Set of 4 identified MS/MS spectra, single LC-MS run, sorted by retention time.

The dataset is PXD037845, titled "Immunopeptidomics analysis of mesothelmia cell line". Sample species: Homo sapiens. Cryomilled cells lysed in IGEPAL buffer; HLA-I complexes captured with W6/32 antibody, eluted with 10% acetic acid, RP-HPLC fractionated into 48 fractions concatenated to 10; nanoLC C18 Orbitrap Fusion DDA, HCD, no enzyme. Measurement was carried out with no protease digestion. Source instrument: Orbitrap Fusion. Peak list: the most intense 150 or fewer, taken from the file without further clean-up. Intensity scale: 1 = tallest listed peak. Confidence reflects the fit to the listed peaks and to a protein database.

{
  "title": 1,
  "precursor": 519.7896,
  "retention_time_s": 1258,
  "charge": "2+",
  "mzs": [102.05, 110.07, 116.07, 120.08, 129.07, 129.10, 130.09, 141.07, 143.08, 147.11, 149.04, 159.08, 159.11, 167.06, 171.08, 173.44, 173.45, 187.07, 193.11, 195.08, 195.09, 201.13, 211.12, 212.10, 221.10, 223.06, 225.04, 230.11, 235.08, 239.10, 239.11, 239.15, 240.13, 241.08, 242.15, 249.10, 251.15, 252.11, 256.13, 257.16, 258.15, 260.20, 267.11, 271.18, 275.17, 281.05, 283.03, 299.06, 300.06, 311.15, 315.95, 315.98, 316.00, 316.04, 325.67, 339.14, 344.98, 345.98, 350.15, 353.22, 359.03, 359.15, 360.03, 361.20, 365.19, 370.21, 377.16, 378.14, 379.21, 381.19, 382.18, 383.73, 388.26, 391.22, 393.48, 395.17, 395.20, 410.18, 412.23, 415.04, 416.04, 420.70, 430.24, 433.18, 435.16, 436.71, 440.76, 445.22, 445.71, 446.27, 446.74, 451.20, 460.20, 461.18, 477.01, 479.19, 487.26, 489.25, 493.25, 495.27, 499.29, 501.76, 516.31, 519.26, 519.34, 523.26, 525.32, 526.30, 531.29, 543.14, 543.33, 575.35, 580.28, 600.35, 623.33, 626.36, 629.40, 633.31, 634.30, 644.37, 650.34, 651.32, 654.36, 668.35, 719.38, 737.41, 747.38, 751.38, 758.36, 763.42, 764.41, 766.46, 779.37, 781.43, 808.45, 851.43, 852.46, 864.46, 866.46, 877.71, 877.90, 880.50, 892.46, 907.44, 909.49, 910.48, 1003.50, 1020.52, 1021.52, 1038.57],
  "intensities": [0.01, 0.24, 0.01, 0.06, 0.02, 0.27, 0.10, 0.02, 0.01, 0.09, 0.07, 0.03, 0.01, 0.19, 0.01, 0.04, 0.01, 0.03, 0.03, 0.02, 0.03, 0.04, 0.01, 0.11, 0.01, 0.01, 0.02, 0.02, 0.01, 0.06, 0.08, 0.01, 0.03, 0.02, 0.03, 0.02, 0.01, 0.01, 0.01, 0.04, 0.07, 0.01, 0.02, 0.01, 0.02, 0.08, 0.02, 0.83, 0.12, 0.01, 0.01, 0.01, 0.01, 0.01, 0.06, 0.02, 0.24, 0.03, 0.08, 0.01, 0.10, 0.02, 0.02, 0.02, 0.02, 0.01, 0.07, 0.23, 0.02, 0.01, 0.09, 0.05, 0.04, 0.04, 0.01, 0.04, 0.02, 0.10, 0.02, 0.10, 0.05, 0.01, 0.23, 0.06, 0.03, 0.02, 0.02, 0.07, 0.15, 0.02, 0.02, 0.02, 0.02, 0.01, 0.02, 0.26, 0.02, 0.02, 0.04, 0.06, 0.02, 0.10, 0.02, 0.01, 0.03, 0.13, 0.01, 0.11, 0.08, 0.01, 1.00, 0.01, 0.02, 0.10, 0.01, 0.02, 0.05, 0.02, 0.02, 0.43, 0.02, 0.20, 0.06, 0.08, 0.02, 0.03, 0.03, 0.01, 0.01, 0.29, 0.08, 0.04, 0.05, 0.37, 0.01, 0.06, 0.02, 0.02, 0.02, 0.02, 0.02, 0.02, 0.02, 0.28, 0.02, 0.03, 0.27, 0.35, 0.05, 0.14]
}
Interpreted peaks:
147.11  y1 +K
275.17  y2 +Q
388.26  y3 +L
516.31  y4 +Q
629.40  y5 +I
766.46  y6 +H
383.73  y6²⁺
880.50  y7 +N
440.76  y7²⁺
159.08  b2 +AS
410.18  b4 +NH
523.26  b5 +I
651.32  b6 +Q
764.41  b7 +L
892.46  b8 +Q
446.74  b8²⁺
129.10  y1-H2O
130.09  y1-NH3
257.16  y2-H2O
258.15  y2-NH3
499.29  y4-NH3
141.07  b2-H2O
633.31  b6-H2O
634.30  b6-NH3
747.38  b7-NH3
382.18  a4
495.27  a5
1038.57  prec
110.07  imm(H)
Peptide candidates:
1. ASNHIQLQK (highly likely, 90%)
Modifications: none | Theoretical neutral mass: 1037.5618 Da | Share of listed intensity explained: 19%
Probable second peptide in the scan: QEHTPGTRI/2 at m/z 519.77, with b3 395.17, y4 446.27, y5 543.33, y6 644.37, y7 781.43, b8 907.44

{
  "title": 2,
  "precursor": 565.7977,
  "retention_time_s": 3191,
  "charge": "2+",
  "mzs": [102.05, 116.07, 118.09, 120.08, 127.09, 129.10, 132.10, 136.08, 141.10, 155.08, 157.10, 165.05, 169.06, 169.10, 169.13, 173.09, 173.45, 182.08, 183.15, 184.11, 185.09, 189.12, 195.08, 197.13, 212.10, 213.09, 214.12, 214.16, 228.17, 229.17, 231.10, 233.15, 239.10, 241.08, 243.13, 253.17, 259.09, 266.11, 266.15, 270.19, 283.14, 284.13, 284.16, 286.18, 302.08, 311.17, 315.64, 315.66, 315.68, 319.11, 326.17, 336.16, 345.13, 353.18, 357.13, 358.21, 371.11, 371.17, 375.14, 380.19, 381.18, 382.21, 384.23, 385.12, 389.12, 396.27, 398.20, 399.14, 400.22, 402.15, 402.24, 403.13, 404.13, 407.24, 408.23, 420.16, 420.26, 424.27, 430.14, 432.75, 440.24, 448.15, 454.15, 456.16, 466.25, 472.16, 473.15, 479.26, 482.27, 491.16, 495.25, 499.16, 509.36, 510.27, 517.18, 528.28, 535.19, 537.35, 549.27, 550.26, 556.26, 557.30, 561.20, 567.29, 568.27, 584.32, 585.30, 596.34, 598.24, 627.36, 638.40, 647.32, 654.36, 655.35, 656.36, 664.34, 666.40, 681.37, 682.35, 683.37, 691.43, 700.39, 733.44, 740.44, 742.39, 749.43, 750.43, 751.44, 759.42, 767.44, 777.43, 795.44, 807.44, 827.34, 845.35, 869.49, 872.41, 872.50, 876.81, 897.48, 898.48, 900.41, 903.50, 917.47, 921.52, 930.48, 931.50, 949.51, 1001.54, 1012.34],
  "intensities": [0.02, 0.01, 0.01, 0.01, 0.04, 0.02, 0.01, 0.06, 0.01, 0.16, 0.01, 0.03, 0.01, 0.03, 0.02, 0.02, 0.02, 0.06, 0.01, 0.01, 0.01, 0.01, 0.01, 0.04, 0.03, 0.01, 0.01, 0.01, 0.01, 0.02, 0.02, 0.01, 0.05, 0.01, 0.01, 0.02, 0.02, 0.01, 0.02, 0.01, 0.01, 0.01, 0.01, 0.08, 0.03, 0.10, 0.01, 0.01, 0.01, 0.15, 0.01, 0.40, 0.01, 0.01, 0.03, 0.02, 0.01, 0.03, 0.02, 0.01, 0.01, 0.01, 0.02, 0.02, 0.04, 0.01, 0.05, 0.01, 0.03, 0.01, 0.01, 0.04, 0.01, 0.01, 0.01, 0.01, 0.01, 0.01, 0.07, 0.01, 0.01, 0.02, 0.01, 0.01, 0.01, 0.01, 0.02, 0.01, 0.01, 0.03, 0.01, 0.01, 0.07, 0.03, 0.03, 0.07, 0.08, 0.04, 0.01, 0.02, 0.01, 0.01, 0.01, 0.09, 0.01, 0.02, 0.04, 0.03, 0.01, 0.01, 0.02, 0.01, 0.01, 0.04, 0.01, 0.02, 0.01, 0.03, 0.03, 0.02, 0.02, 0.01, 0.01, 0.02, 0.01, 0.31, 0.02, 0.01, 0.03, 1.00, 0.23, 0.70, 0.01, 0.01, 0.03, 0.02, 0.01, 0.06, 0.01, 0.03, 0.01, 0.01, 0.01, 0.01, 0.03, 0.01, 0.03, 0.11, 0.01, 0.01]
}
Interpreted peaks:
182.08  y1 +Y
239.10  y2 +G
336.16  y3 +P
759.42  y7
872.50  y8 +I
1001.54  y9 +E
259.09  b2 +EE
528.28  b4 +IR
585.30  b5 +G
682.35  b6 +P
795.44  b7 +L
949.51  b9 +PG
742.39  y7-NH3
241.08  b2-H2O
510.27  b4-H2O
568.27  b5-NH3
664.34  b6-H2O
777.43  b7-H2O
931.50  b9-H2O
466.25  b9-H2O²⁺
102.05  a1
231.10  a2
557.30  a5
654.36  a6
767.44  a7
921.52  a9
424.27  internal-IRGP
136.08  imm(Y)
Peptide candidates:
1. EEIRGPLPGY (almost certain, 99%)
Modifications: none | Theoretical neutral mass: 1129.5768 Da | Share of listed intensity explained: 53%

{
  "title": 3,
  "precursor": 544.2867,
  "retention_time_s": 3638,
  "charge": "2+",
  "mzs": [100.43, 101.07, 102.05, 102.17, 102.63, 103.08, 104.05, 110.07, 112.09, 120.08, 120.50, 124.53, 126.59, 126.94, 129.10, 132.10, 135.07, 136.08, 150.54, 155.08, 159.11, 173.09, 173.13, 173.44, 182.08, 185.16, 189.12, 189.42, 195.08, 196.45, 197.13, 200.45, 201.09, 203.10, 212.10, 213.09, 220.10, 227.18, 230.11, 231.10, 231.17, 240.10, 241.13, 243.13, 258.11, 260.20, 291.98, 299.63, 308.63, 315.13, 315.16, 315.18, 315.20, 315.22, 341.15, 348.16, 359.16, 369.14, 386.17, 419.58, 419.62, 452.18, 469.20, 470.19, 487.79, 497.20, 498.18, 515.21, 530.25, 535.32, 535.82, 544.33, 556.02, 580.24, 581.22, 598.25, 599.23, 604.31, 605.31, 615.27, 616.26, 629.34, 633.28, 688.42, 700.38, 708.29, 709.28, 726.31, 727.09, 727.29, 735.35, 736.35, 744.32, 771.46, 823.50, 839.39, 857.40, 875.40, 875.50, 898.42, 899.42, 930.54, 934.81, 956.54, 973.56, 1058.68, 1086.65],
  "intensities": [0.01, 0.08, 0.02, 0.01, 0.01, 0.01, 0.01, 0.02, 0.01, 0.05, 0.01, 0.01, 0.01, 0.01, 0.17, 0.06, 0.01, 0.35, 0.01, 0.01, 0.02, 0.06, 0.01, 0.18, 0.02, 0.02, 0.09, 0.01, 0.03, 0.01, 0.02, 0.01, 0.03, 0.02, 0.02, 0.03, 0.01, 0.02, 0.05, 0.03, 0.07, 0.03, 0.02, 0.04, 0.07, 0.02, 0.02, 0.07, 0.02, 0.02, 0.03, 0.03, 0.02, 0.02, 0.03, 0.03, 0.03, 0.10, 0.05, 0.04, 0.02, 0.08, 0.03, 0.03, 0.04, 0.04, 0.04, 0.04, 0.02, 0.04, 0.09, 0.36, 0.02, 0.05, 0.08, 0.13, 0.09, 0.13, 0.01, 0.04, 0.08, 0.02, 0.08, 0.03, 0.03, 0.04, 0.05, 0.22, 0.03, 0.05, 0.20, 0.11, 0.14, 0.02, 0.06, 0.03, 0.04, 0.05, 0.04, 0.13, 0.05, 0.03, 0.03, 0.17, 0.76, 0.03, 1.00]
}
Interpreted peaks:
132.10  y1 +L
231.17  y2 +V
258.11  b2 +QE
386.17  b3 +Q
515.21  b4 +E
616.26  b5 +T
744.32  b6 +Q
857.40  b7 +I
240.10  b2-H2O
369.14  b3-NH3
497.20  b4-H2O
498.18  b4-NH3
598.25  b5-H2O
599.23  b5-NH3
726.31  b6-H2O
727.29  b6-NH3
839.39  b7-H2O
101.07  a1
230.11  a2
341.15  internal-QET-H2O
359.16  internal-QET
102.05  imm(E)
Peptide candidates:
1. QEQETQIVL (almost certain, 99%)
Modifications: none | Theoretical neutral mass: 1086.5557 Da | Share of listed intensity explained: 21%

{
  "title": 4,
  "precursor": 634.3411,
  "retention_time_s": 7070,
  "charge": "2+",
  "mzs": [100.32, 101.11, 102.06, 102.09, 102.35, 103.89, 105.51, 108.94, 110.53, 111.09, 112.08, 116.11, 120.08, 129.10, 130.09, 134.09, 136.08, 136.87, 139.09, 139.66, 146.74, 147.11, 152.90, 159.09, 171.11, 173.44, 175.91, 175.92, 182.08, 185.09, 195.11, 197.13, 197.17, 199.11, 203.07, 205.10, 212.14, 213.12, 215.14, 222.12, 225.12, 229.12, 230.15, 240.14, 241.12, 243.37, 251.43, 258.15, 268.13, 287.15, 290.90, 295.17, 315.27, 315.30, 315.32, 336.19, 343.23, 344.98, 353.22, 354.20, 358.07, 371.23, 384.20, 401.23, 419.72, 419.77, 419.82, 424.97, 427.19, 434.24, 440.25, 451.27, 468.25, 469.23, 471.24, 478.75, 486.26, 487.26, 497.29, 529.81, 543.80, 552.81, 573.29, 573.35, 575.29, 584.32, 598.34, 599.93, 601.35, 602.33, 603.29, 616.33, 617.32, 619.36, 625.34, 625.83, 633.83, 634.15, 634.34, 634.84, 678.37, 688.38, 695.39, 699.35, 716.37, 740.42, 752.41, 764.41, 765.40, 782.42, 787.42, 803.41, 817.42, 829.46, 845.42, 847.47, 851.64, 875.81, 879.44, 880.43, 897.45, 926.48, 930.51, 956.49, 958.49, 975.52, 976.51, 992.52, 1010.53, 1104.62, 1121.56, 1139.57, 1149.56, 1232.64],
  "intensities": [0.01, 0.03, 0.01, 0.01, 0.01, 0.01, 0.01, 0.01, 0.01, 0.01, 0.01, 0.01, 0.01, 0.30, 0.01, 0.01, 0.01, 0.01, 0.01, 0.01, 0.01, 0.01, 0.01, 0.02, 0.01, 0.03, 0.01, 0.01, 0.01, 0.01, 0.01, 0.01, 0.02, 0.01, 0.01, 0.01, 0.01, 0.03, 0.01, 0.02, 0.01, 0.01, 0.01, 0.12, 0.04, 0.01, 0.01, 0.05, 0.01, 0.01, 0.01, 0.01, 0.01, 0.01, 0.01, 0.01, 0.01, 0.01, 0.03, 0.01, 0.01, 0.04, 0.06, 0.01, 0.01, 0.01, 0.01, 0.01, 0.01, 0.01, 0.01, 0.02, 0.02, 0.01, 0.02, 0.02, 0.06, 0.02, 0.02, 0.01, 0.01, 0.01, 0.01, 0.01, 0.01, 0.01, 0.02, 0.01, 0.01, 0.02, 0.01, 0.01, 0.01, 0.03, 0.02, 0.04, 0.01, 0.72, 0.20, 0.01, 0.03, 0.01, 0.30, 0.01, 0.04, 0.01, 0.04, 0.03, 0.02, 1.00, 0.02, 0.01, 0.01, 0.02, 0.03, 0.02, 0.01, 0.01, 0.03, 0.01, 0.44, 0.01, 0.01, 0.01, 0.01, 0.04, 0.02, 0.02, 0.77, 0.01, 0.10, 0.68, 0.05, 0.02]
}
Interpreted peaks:
182.08  y1 +Y
295.17  y2 +L
451.27  y3 +R
598.34  y4 +F
695.39  y5 +P
782.42  y6 +S
897.45  y7 +D
1010.53  y8 +L
1139.57  y9 +E
258.15  b2 +KE
371.23  b3 +L
486.26  b4 +D
573.29  b5 +S
817.42  b7 +PF
543.80  b9²⁺ +RL
434.24  y3-NH3
678.37  y5-NH3
764.41  y6-H2O
765.40  y6-NH3
879.44  y7-H2O
880.43  y7-NH3
992.52  y8-H2O
1121.56  y9-H2O
240.14  b2-H2O
241.12  b2-NH3
353.22  b3-H2O
354.20  b3-NH3
468.25  b4-H2O
469.23  b4-NH3
956.49  b8-NH3
478.75  b8-NH3²⁺
101.11  a1
230.15  a2
343.23  a3
625.34  prec-H2O²⁺
625.83  prec-NH3²⁺
634.34  prec²⁺
185.09  internal-SP
203.07  internal-DS
229.12  internal-LD
401.23  internal-PFR
102.06  imm(E)
120.08  imm(F)
136.08  imm(Y)
487.26  b4+i
634.84  prec²⁺+i
Peptide candidates:
1. KELDSPFRLY (almost certain, 99%)
Modifications: none | Theoretical neutral mass: 1266.6608 Da | Share of listed intensity explained: 69%